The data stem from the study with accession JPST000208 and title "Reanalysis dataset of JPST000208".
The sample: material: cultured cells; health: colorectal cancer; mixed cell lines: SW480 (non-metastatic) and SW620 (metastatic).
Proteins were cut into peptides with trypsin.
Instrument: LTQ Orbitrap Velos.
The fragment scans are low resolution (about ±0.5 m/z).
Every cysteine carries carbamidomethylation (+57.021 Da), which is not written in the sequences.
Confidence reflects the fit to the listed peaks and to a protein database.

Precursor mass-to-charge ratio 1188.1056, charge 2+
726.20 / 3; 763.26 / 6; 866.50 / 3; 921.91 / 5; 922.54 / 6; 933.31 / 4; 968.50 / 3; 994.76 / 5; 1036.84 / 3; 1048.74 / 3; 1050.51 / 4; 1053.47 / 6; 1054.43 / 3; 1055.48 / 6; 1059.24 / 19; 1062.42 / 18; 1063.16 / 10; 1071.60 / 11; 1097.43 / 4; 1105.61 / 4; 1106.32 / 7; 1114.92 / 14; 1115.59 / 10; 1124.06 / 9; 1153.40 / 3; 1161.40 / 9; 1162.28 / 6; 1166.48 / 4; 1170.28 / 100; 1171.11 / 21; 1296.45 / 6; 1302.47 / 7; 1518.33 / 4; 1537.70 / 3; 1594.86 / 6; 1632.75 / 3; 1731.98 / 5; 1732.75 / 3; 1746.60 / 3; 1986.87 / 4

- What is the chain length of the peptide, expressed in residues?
  20 residues in total.

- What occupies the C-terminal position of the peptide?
  Lysine, symbol K.

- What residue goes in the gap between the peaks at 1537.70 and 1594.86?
  For a gap of 57.16, the match is glycine (G), with residue mass 57.02.

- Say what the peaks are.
  y6 726.20
y8 +EI 968.50
y9 +S 1055.48
y13 1537.70
y14 +G 1594.86
y15 +H 1731.98
y15^2 866.50
y18^2 +KEQ 1059.24
y19^2 +E 1124.06
b18^2 1071.60
y10-NH3 1166.48
b6-H2O 763.26
b8-H2O 933.31
b9-NH3 1062.42
b11-H2O 1302.47
b14-NH3 1632.75
b17-H2O 1986.87
b19^2 or y19-H2O^2 1114.92

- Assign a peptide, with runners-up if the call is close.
  1. EEKEQHGLQLQSEINQLHSK, probability 99%

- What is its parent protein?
  Early endosome antigen 1 (EEA1, Q15075), residues 403 to 422.